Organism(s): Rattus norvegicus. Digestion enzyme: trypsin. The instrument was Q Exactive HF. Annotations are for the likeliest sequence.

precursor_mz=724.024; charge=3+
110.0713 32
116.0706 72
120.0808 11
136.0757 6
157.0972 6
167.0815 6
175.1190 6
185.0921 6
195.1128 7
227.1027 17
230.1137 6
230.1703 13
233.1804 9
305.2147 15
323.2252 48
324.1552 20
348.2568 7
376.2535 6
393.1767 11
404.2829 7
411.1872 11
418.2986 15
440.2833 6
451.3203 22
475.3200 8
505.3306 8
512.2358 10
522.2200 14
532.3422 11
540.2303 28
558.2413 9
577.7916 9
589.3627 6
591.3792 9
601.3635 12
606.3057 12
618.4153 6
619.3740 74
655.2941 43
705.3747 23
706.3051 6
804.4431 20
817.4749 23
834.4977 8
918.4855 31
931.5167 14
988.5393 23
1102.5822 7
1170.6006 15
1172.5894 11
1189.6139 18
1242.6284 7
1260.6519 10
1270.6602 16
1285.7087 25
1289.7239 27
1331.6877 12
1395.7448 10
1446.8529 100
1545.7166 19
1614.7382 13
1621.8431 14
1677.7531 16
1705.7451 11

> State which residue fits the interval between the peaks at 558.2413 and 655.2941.
Gap of 97.0528 observed, consistent with residue mass 97.0528 for proline (P).

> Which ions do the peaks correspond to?
619.37 = b4; 116.07 = y1; 655.29 = y6; 540.23 = y5-H2O; 988.54 = b8; 817.47 = b6; 324.16 = int(PPE); 1189.61 = b10; 227.10 = y2-H2O; 305.21 = cleaved tag; 418.30 = b1; 931.52 = b7; 1331.69 = b12; 601.36 = b4-H2O; 1172.59 = b10-NH3; 411.19 = int(SPPE); 532.34 = b3; 1260.65 = b11; 591.38 = a4; 558.24 = y5; 475.32 = b2; 1102.58 = b9; 230.11 = int(SAA)

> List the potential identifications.
(+304.21)-LGGSPTNGNSAAPSPPESEP [secure, 99%]

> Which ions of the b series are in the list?
b1, b2, b3, b4, b6, b7, b8, b9, b10, b11 and b12.

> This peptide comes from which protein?
Diphosphoinositol polyphosphate phosphohydrolase 3-alpha (Nudt11, D3ZYH3), residues 145 to 164.

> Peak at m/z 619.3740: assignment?
m/z 619.3740 is b4: the first 4 residues (LGGS), charge 1+.